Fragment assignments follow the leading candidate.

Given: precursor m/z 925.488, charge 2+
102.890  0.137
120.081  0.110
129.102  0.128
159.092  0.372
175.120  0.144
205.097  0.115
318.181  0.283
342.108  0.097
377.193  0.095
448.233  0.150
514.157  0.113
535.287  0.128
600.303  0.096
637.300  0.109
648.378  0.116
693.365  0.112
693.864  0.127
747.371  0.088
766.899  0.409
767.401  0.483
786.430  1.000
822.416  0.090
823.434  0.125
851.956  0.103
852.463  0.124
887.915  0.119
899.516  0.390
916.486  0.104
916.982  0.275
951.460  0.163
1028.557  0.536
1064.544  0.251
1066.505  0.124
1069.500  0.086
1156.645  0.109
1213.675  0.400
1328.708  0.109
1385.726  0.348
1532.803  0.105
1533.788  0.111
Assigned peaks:
786.430  y7
1028.557  y9
767.401  y14 2+ iso1
766.899  y14 2+
1213.675  y11
899.516  y8
1385.726  y13
318.181  b3
916.982  p-NH3 2+
1064.544  b10
951.460  b9
448.233  y4
175.120  y1
693.864  y13 2+ iso1
823.434  y15 2+
852.463  y16 2+ iso1
205.097  b2
693.365  y13 2+
120.081  immonium F
1156.645  y10
637.300  b6
1328.708  y12
1532.803  y14
916.486  p-H2O 2+
851.956  y16 2+
377.193  y3
822.416  b8
Possible sequences:
  FGIFGDGKELPQLAMAR	99%
Modifications: none
Calculated mass: 1848.9556 Da
From protein: 3-methyl-2-oxobutanoate dehydrogenase (2-methylpropanoyl-transferring) (Celly_2779, F0RB19)
Position in protein: 48-64
Observed mass: 1848.961 Da
Order taken from the database: P11-L13, M15-A16

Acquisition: Species in the dataset: Cellulophaga lytica and Pseudosulfitobacter pseudonitzschiae. Proteins were subjected to digestion with trypsin. MS2 spectra: HCD, acquired on Orbitrap Exploris 480.